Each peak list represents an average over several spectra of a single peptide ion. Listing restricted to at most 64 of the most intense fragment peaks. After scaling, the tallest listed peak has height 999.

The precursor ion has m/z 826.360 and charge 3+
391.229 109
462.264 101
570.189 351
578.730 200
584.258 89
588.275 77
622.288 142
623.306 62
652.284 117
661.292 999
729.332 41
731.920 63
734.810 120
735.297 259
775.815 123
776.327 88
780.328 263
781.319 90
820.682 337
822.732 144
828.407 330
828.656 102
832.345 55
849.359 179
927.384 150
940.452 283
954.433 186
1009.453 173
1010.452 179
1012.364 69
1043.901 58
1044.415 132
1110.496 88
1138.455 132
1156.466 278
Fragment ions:
- 391.229: y3
- 462.264: y4
- 570.189: b5
- 578.730: b10²⁺
- 584.258: y11²⁺
- 622.288: y5
- 652.284: y13-H2O²⁺
- 661.292: y13²⁺
- 734.810: b14²⁺
- 775.815: y15²⁺
- 776.327: y15²⁺ iso1
- 780.328: b7
- 781.319: b7 iso1
- 820.682: p-NH3³⁺
- 849.359: y16²⁺
- 927.384: b8
- 954.433: y18²⁺
- 1009.453: y9
- 1010.452: y9 iso1
- 1043.901: b20²⁺
- 1044.415: b20²⁺ iso1
- 1110.496: y10
- 1138.455: b10-H2O
- 1156.466: b10
Peptide: EHDGMPLFNDPGGTGGSWC[Carbamidomethyl]APFK (confidence 0.90)
Mods: carbamidomethylation on C19
Molecular formula: C109H153N29O34S2
Cleavages seen: 10 of 22
Residues the ladder does not order: E1-M5, P6-L7, N9-D10, P11-G12, G15-W18, P21-K23

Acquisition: The biological source of the sample is Zea mays. Fragmentation mode: CID.